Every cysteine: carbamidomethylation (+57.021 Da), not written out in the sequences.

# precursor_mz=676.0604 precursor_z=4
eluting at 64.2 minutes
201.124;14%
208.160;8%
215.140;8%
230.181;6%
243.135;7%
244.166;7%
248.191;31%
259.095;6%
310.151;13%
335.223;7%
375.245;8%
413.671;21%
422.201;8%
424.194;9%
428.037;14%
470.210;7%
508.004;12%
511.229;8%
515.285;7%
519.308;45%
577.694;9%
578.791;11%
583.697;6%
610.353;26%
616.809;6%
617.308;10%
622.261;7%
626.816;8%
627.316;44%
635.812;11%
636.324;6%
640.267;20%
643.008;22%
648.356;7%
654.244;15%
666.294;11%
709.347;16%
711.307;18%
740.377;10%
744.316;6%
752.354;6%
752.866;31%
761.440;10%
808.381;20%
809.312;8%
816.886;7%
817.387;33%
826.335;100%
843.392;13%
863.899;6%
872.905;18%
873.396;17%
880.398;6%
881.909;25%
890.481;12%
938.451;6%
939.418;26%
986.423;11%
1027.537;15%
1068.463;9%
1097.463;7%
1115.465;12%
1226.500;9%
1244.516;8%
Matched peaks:
- 248.191: y2
- 335.223: y3
- 519.308: y5
- 648.356: y6
- 761.440: y7
- 890.481: y8
- 1027.537: y9
- 578.791: y10(2+)
- 635.812: y11(2+)
- 709.347: y12(2+)
- 752.866: y13(2+)
- 817.387: y14(2+)
- 881.909: y15(2+)
- 938.451: y16(2+)
- 310.151: b3
- 424.194: b4
- 511.229: b5
- 640.267: b6
- 711.307: b7
- 826.335: b8
- 413.671: b8(2+)
- 939.418: b9
- 470.210: b9(2+)
- 1068.463: b10
- 230.181: y2-H2O
- 626.816: y11-H2O(2+)
- 808.381: y14-H2O(2+)
- 872.905: y15-H2O(2+)
- 873.396: y15-NH3(2+)
- 622.261: b6-H2O
- 809.312: b8-NH3
- 215.140: internal LE-CO
- 243.135: internal LE
- 259.095: internal EE
Candidates:
* TAHNSEADLEESFNEHELEPSSPK[Label:2H(4)] (99%)
Modified residues: a SILAC label on K24; Precursor error: +1.3 ppm; Share of listed intensity explained: 64%; Bonds covered: 19 of 23; Protein match: PHD finger protein 6 (PHF6, Q8IWS0); Residues: 134-157; Taxon: Homo sapiens

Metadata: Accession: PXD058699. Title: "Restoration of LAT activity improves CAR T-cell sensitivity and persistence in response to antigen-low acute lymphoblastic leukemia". Sample organism: Homo sapiens. Proteins were proteolysed with trypsin. Acquisition details: instrument Q Exactive HF-X, fragmentation HCD.